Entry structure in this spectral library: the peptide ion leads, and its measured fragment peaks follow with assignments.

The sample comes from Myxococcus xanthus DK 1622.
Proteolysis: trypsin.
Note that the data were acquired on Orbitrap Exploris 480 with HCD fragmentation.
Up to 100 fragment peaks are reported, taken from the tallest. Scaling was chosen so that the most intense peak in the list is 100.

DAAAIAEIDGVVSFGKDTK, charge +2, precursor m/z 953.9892
258.108 54 b(3)
277.118 8
277.155 5
300.156 5
329.145 100 b(4)
348.123 5
363.184 5 y(3)
371.194 6 internal DGVV
400.182 8
414.232 7 a(5)
440.187 6
442.229 34 b(5)
506.305 4
513.265 17 b(6)
529.227 7
533.243 4
548.306 11 y(5)
553.276 5
571.271 5
642.314 26 b(7)
646.343 5
668.381 7
671.387 6
687.851 4
695.383 11 y(6)
733.377 7 y(14)++
733.885 8
755.384 8 b(8)
776.368 6
782.404 31 y(7)
789.922 11 y(15)++
790.419 12 y(15)++ iso1
825.434 6 y(16)++
825.947 7
860.952 6 y(17)++
870.815 13
881.470 19 y(8)
897.465 7
906.455 4
926.425 6
926.920 9
937.444 5
944.982 13 precursor-H2O++
945.469 11 precursor-NH3++
980.541 6 y(9)
1019.501 6
1026.527 6 b(11)
1027.524 18
1036.475 9
1037.560 31 y(10)
1102.511 7
1121.510 5
1123.536 5
1125.673 5
1126.654 13
1127.677 10
1140.609 8
1141.575 6
1151.512 7
1152.589 43 y(11)
1154.575 7
1192.553 6
1240.647 7
1265.677 32 y(12)
1394.711 39 y(13)
1447.744 6 y(14)-H2O
1452.794 6
1453.769 5
1465.755 67 y(14)
1467.732 8
1578.849 14 y(15)
1579.847 15 y(15) iso1
1659.844 8 b(17)
1660.850 10 b(17) iso1
Confidence: 99%

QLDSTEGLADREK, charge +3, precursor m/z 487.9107
260.197 3
266.162 5
268.092 5
276.161 2
286.104 10
288.119 4 internal TEG
300.119 3
304.163 2
309.664 14 y(5)++
312.154 2
319.642 5
328.646 4
339.166 4 b(3)-H2O
340.150 10 b(3)-NH3
344.165 2
357.157 2
366.206 8 y(6)++
375.150 2 internal STEG
394.717 30 y(7)++
395.858 4
408.193 2
409.174 2
415.151 3
419.186 3
423.200 9
426.198 4 b(4)-H2O
427.185 3 b(4)-NH3
432.256 15 y(3)
438.733 3
450.233 14 y(8)-H2O++
454.234 2
455.243 5
459.237 21 y(8)++
470.233 3
471.231 3
475.906 7
476.236 8
478.737 4
479.247 3
481.908 100 precursor-H2O+++
483.225 2
490.227 6
492.223 3
500.754 6 y(9)-H2O++
509.233 11
509.762 29 y(9)++
526.755 8
527.249 15 b(5)-H2O
528.243 2
529.266 3
530.252 3 y(4)-NH3
535.270 3
542.294 5
544.275 4 y(10)-H2O++
547.284 25 y(4)
552.247 2
553.279 41 y(10)++
584.280 3
592.781 5
593.283 5
596.290 2
600.313 8 y(5)-H2O
601.298 6 y(5)-NH3
601.787 17 y(11)-H2O++
603.321 8
603.815 3
604.339 4
610.792 88 y(11)++
611.419 2
612.279 2
618.321 79 y(5)
635.313 10
635.824 2
639.269 3
649.303 4 b(12)-H2O++
656.287 6 b(6)-H2O
658.315 5 b(12)++
660.336 3
667.331 9 y(12)++
687.320 3
695.295 2
708.338 24
713.309 35 b(7)-H2O
715.310 16
722.849 6
731.410 11 y(6)
753.368 3
770.415 3 y(7)-H2O
771.399 5 y(7)-NH3
788.426 49 y(7)
800.407 7
809.399 2
810.394 4
826.396 5 b(8)-H2O
827.397 5 b(8)-H2O iso1
828.400 10
845.403 3
899.455 3 y(8)-H2O
917.465 14 y(8)
1018.512 4 y(9)
Confidence: 99%

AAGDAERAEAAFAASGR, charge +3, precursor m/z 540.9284
250.645 2
251.149 2
256.093 6
268.166 5
274.102 7
274.186 3
280.131 5
284.198 2
288.203 4
300.154 2
304.662 2 y(6)++
313.190 3
315.130 3 b(4)
319.173 8 y(3)
327.203 5
328.182 12
345.177 3
354.169 3
355.235 4
376.706 79
377.267 2
381.181 3
390.210 24 y(4)
398.278 3
400.681 3
422.206 3
426.274 6
433.254 3
436.198 5 b(9)++
457.725 2
461.248 29 y(5)
471.718 8 b(10)++
473.606 4
474.269 5
487.260 3
491.236 3
492.247 4
493.241 4
496.211 5
500.285 6
508.256 4
531.277 4
531.771 9
532.265 8
535.266 2
553.795 5 y(11)++
554.284 2
558.302 4
568.287 3
579.289 8
591.311 3
592.308 4
604.837 37
608.312 24 y(6)
609.303 12 y(12)-H2O++
616.326 4
618.314 5 y(12)++
639.333 4
653.830 25 y(13)++
655.353 26
660.846 2
661.374 6
679.357 7 y(7)
680.333 10
689.341 2
703.423 3
704.414 8
705.391 5
707.347 15
709.901 11
710.407 14
711.341 11 y(14)++
717.412 2
729.323 4
731.352 8
739.853 100 y(15)++
750.391 7 y(8)
752.404 24
775.372 21 y(16)++
795.356 17
800.354 5
806.423 4
839.425 5
841.473 3
844.441 5
845.457 2
863.464 4
868.410 3
871.390 10 b(9)
877.483 5
908.441 10
921.431 5
922.453 3
942.432 9 b(10)
948.530 3
950.477 4 y(10)
955.483 6
1013.461 16 b(11)
1014.478 6
1160.540 3 b(12)
Confidence: 98%

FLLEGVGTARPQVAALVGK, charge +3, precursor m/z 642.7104
261.160 64 b(2)
268.167 5
270.183 5 internal LVG
284.125 9
298.141 6
300.156 10 internal LEG
303.203 12 y(3)
324.267 6
327.166 7
339.202 5
355.163 8
357.177 5
360.200 9
372.186 5
374.245 10 b(3)
399.227 6 internal LEGV
411.226 6
416.179 5
416.289 5 y(4)
423.237 5
427.265 27
448.755 9
467.260 6 internal PQVAA
471.779 10
472.290 28
473.285 47
475.216 6
495.220 5
496.283 5
516.299 5
533.791 5
536.298 5
543.262 5
569.312 7
572.271 9
585.377 5
586.372 31
598.332 5
605.866 8 y(12)++
611.828 6
615.343 7
619.327 9
625.332 21
625.844 8
626.319 8
629.391 6
633.339 22
634.381 48 y(13)++
636.345 27
683.917 12 y(14)++
685.440 32
702.380 9
707.386 13
708.371 5
712.424 81 y(15)++
732.418 6
738.402 7
744.400 8
756.484 23
768.441 6
771.455 10
776.945 84 y(16)++
800.461 13
812.402 6
831.432 5
833.487 100 y(17)++
835.441 16
841.461 9
844.460 31
846.445 6
848.426 5
853.533 48
856.422 11
872.502 6
873.493 6
890.017 7
890.531 11
913.534 5
929.525 20
932.466 9
942.533 24
957.535 10
967.562 5
972.496 16
974.533 5
984.572 5
985.563 5
988.482 10
1000.562 6
1055.575 7
1057.586 35
1059.517 35
1071.584 30
1137.622 6
1168.623 14
1170.579 6
1186.625 13
1220.730 6
1250.672 6
1463.846 6
Confidence: 99%

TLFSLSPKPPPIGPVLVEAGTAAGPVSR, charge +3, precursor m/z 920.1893
254.149 10 internal GPV
260.107 7
260.197 11
261.125 7
302.171 6
312.155 46
330.166 40
359.175 12
362.208 7 b(3)
383.141 6
407.460 7
417.215 7
418.236 6
431.227 8 b(4)-H2O
443.249 21
458.267 8 y(4)
472.203 6
515.297 46 y(5)
544.314 9 b(5)-H2O
553.302 11
571.309 7
586.331 29 y(6)
587.325 10
595.337 7
601.307 9
633.842 7
640.367 8
649.358 12 b(6)
657.367 23 y(7)
689.362 8
689.867 15
734.321 13
739.419 7
743.453 8
752.440 11
758.416 17 y(8)
766.443 23 b(15)++
777.452 14
787.395 10
789.363 7
795.855 7
797.429 11 y(9)-H2O
798.446 7
813.509 11
813.933 29
814.925 8
815.440 47 y(9)
822.990 9 b(16)++
862.960 9
868.458 11 y(10)-H2O
886.485 30 y(10)
902.437 17
910.477 8
910.991 10
911.475 20
911.962 27
913.480 8
970.579 11
986.498 19
1015.510 42 y(11)
1028.554 8
1055.618 11 y(22)++
1083.635 11
1099.609 10
1101.625 11
1114.581 22 y(12)
1120.549 12
1138.905 11
1139.611 28
1140.638 11
1144.571 12
1144.881 10
1199.561 13
1200.087 20
1227.672 11 y(13)
1256.109 15
1265.677 25
1266.668 62
1267.682 100
1278.741 22 b(12)
1309.727 17 y(14)-NH3
1335.760 17 b(13)
1377.735 10
1378.687 15
1394.740 9
1395.739 21
1465.832 9
1508.823 13
Confidence: 99%